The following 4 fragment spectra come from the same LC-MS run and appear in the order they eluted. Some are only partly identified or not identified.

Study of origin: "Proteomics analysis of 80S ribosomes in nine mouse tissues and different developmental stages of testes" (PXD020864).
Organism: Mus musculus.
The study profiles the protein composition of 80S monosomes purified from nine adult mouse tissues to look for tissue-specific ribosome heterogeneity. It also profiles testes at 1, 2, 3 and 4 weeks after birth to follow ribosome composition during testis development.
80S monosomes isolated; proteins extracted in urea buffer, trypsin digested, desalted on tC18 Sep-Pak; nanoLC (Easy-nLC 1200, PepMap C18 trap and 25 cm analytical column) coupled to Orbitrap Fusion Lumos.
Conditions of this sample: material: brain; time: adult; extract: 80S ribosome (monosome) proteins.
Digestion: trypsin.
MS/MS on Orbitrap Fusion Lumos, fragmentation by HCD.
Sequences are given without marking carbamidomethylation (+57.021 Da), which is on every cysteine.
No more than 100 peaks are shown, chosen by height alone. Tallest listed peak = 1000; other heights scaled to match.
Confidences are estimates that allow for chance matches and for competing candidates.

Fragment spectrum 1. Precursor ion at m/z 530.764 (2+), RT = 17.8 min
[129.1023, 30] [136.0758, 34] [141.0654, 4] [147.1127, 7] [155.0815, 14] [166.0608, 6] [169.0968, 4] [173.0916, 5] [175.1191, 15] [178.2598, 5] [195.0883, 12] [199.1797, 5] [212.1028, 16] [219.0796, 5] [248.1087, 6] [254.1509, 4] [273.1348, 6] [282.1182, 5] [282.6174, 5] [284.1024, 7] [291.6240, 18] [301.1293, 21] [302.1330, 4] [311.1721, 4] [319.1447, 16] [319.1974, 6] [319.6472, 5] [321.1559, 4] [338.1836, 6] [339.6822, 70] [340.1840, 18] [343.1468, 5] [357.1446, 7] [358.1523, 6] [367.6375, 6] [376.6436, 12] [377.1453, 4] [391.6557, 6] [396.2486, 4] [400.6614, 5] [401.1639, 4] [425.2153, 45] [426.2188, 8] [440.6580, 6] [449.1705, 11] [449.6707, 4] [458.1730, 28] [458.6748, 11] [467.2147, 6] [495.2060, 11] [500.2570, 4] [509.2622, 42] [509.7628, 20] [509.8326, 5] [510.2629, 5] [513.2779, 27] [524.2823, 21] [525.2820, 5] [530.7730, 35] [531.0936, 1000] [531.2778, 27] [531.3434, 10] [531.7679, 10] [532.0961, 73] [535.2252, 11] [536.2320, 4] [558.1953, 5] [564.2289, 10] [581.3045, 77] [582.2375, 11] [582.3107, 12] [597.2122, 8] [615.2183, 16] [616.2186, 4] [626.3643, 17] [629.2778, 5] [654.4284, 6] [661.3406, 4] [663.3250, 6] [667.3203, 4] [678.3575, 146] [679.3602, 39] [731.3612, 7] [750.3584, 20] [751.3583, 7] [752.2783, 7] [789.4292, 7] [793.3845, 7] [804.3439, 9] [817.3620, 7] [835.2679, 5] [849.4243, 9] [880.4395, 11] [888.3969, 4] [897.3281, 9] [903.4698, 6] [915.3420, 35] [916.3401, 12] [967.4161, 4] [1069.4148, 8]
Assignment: (carb)-PAVSKGDGMR (low)
What each peak is: y1 (175.1191) | y5 (535.2252) | y6 (663.3250) | y7 (750.3584) | y8 (849.4243) | y8²⁺ (425.2153) | b1 (141.0654) | b2 (212.1028) | b3 (311.1721) | y5+i (536.2320) | y7+i (751.3583)

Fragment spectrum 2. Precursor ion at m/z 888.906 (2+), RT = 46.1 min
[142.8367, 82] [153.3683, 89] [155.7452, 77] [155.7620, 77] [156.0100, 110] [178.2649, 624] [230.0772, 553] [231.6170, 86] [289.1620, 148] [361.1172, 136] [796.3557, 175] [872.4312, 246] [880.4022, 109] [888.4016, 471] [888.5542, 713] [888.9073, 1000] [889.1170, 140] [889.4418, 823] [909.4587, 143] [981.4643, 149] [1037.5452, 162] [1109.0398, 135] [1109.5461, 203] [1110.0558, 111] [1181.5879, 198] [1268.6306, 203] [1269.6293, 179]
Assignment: DNMFSGSKINYTENR at M+1 (very high)
PTMs: none
What each peak is: y2 (289.1620) | y6 (796.3557) | y7 (909.4587) | y8 (1037.5452) | y10 (1181.5879) | y11 (1268.6306) | b2 (230.0772) | b3 (361.1172) | prec²⁺ (888.4016) | prec²⁺+i (888.9073) | y11+i (1269.6293)

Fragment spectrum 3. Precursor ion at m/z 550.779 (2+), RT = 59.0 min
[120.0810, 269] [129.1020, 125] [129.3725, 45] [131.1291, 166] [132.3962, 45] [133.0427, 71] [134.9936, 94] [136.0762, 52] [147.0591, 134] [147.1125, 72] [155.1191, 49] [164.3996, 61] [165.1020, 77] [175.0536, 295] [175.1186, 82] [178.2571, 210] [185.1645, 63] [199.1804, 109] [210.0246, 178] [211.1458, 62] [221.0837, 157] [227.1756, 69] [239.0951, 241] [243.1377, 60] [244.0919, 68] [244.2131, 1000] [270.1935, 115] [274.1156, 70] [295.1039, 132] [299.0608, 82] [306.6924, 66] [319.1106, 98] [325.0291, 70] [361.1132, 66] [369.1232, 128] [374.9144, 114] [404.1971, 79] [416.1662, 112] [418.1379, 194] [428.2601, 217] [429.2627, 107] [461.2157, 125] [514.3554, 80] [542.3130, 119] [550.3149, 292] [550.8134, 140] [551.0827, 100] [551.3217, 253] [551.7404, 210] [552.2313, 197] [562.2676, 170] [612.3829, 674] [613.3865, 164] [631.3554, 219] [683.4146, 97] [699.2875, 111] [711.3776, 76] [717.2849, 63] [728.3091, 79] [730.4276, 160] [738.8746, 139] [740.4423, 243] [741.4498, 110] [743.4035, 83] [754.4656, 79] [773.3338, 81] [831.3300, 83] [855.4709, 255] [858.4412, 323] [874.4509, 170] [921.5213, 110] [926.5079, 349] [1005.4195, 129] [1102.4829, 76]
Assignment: (carb)-MADGAPLAGVR (high)
PTMs: carbamylation on the N-terminus
What each peak is: y1 (175.1186) | y6 (612.3829) | y6²⁺ (306.6924) | y7 (683.4146) | y8 (740.4423) | y9 (855.4709) | y10 (926.5079) | b1 (175.0536) | b3 (361.1132) | b4 (418.1379) | a1 (147.0591) | ADG internal (244.0919) | y6+i (613.3865) | y8+i (741.4498)

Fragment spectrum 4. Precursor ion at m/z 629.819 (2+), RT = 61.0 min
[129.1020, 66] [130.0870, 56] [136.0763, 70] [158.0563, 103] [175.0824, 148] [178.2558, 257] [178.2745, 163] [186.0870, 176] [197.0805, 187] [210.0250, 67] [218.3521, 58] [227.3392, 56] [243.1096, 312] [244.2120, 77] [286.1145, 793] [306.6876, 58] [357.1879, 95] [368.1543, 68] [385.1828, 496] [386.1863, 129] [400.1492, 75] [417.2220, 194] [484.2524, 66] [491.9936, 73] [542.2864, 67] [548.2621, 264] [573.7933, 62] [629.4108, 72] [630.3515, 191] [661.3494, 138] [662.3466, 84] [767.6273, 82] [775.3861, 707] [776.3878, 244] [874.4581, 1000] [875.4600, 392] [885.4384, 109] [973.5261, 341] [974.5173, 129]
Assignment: (carb)-GGQVVNLMNQR (high)
PTMs: carbamylation on the N-terminus
What each peak is: y3 (417.2220) | y4 (548.2621) | y5 (661.3494) | y6 (775.3861) | y7 (874.4581) | y8 (973.5261) | b2 (158.0563) | b3 (286.1145) | b4 (385.1828) | b5 (484.2524) | b4-NH3 (368.1543) | a4 (357.1879) | GQ internal (186.0870) | NQ internal (243.1096) | b4+i (386.1863) | y5+i (662.3466) | y6+i (776.3878) | y7+i (875.4600)